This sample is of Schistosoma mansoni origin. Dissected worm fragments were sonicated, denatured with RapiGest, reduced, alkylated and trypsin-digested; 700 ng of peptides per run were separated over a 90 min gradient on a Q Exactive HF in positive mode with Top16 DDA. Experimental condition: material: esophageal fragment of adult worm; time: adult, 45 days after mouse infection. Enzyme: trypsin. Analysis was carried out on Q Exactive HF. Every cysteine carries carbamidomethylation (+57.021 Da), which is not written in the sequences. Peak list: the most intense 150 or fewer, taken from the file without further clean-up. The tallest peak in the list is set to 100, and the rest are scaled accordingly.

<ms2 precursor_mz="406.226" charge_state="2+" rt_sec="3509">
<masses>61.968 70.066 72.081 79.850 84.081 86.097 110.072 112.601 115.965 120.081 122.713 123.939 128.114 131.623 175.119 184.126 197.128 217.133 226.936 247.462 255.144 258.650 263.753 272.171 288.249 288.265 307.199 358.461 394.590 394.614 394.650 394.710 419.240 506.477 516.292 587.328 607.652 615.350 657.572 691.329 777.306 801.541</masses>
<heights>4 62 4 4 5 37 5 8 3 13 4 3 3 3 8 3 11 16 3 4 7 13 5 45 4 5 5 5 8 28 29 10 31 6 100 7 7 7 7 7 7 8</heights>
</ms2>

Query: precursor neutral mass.
Evaluating 2 × (m/z − 1.00728) gives 810.437 Da.

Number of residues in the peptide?
7 residues long.

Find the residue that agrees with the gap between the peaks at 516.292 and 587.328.
They sit 71.036 apart, and that matches alanine (A) (residue mass 71.037).

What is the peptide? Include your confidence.
[-17.0265]-QIAPFPR (prob. 0.99)

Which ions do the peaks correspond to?
516.292 -> y(4) | 70.066 -> immonium P | 272.171 -> y(2) | 86.097 -> immonium L/I | 419.240 -> y(3) | 258.650 -> y(4)++ | 120.081 -> immonium F | 197.128 -> a(2) | 175.119 -> y(1) | 255.144 -> y(2)-NH3 | 587.328 -> y(5)

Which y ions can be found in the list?
y1, y2, y3, y4 and y5.

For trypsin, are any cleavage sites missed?
No, none.

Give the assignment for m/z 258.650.
The peak at m/z 258.650 comes from y(4)++, that is, the last 4 residues (PFPR), charge 2+.